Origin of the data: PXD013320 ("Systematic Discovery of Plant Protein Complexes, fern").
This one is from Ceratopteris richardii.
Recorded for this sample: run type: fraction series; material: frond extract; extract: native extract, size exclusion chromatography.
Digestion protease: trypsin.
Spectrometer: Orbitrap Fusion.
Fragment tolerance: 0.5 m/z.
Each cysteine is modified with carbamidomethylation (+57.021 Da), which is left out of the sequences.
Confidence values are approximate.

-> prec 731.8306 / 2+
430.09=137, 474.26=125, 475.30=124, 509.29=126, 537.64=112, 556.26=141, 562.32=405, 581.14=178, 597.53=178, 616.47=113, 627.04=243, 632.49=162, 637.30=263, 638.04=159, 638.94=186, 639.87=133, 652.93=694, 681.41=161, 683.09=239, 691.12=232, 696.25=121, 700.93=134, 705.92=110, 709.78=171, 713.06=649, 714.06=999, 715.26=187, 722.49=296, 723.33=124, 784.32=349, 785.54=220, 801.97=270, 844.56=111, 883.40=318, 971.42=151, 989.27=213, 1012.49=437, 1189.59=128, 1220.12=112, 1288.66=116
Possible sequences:
#1 SAYEEVM[Oxidation]YEAVR 99%
Formula: C63H95N15O23S
Calculated monoisotopic mass: 1461.6446 Da
Precursor error: +1.4 ppm
Precursor neutral mass: 1461.647 Da
Order not fixed by the main ion series: S1-A2, Y3-E4, E9-R12
Fragment assignments:
430.09=137 none, 474.26=125 y4, 475.30=124 none, 509.29=126 none, 537.64=112 none, 556.26=141 none, 562.32=405 b5-H2O or y9-H2O(2+), 581.14=178 none, 597.53=178 none, 616.47=113 none, 627.04=243 none, 632.49=162 none, 637.30=263 y5, 638.04=159 none, 638.94=186 none, 639.87=133 none, 652.93=694 y10(2+), 681.41=161 none, 683.09=239 none, 691.12=232 none, 696.25=121 none, 700.93=134 none, 705.92=110 none, 709.78=171 none, 713.06=649 none, 714.06=999 none, 715.26=187 none, 722.49=296 none, 723.33=124 none, 784.32=349 y6, 785.54=220 none, 801.97=270 none, 844.56=111 none, 883.40=318 y7, 971.42=151 b8-H2O, 989.27=213 b8, 1012.49=437 y8, 1189.59=128 none, 1220.12=112 none, 1288.66=116 none